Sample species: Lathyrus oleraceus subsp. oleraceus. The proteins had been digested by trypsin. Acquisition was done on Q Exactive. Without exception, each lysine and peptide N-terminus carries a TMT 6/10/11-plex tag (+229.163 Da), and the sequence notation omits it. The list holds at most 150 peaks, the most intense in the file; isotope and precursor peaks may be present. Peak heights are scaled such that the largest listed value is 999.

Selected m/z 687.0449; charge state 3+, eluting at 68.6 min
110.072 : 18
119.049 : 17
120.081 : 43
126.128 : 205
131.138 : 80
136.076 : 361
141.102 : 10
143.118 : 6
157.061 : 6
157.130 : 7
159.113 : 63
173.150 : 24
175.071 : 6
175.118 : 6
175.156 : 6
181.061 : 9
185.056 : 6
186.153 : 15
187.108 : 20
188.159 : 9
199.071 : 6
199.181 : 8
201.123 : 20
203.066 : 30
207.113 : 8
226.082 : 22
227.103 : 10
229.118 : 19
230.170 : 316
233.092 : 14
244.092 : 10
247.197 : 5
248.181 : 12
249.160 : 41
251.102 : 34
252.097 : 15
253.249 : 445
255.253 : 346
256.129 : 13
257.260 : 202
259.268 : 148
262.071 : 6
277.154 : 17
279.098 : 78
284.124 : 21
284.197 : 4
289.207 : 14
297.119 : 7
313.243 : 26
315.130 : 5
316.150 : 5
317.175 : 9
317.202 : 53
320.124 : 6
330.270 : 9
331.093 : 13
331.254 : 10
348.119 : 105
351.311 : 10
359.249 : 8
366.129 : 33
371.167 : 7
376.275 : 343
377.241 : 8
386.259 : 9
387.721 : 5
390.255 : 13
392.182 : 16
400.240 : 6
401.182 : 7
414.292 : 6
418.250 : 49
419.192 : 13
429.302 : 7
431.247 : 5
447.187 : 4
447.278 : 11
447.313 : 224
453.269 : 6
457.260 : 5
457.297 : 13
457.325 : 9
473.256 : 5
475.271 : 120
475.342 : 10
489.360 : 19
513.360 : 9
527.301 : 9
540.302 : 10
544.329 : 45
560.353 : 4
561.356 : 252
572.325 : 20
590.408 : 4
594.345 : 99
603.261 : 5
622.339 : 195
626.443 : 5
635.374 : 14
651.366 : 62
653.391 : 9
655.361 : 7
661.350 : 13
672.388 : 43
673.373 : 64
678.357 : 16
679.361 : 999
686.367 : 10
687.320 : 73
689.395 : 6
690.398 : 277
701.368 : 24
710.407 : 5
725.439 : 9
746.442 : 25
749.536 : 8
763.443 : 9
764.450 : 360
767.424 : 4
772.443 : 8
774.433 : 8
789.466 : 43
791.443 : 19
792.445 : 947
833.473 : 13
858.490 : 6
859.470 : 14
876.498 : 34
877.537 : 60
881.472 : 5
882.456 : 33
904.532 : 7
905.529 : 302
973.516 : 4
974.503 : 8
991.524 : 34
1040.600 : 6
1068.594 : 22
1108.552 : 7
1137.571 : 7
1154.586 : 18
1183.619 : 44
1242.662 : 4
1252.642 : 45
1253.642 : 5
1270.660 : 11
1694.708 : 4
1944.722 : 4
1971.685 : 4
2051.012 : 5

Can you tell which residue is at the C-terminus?
K, lysine.

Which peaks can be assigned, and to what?
376.275 → y1+ +K
447.313 → y2+ +A
561.356 → y3+ +N
690.398 → y4+ +E
789.466 → y5+ +V
876.498 → y6+ +S
991.524 → y7+ +D
1154.586 → y8+ +Y
317.202 → b1+ +S
418.250 → b2+ +T
475.271 → b3+ +G
622.339 → b4+ +F
679.361 → b5+ +G
792.445 → b6+ +L
905.529 → b7+ +I
1068.594 → b8+ +Y
1183.619 → b9+ +D
1270.660 → b10+ +S
359.249 → y1-NH3+
429.302 → y2-H2O+
544.329 → y3-NH3+
672.388 → y4-H2O+
673.373 → y4-NH3+
772.443 → y5-NH3+
858.490 → y6-H2O+
859.470 → y6-NH3+
973.516 → y7-H2O+
974.503 → y7-NH3+
1137.571 → y8-NH3+
400.240 → b2-H2O+
457.260 → b3-H2O+
661.350 → b5-H2O+
774.433 → b6-H2O+
1252.642 → b10-H2O+
289.207 → a1+
390.255 → a2+
447.278 → a3+
594.345 → a4+
651.366 → a5+
764.450 → a6+
877.537 → a7+
1040.600 → a8+
1242.662 → a10+
159.113 → SV-CO internal
175.071 → DS-CO internal
185.056 → DS-H2O internal
187.108 → SV internal
201.123 → VE-CO internal
203.066 → DS internal
226.082 → EN-H2O internal
229.118 → VE internal
244.092 → EN internal
249.160 → IY-CO internal
251.102 → YD-CO internal
277.154 → IY internal
279.098 → YD internal
284.197 → GLI internal
297.119 → ENA-H2O internal
315.130 → ENA internal
316.150 → SVE internal
348.119 → YDS-H2O internal
366.129 → YDS internal
392.182 → IYD internal
120.081 → imm. F
136.076 → imm. Y
230.170 → whole tag
126.128 → reporter ion
131.138 → reporter ion
1253.642 → b10-H2O+ isotope

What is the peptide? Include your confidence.
STGFGLIYDSVENAK [secure, 99%]

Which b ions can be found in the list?
b1, b2, b3, b4, b5, b6, b7, b8, b9 and b10.

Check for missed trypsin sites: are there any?
None.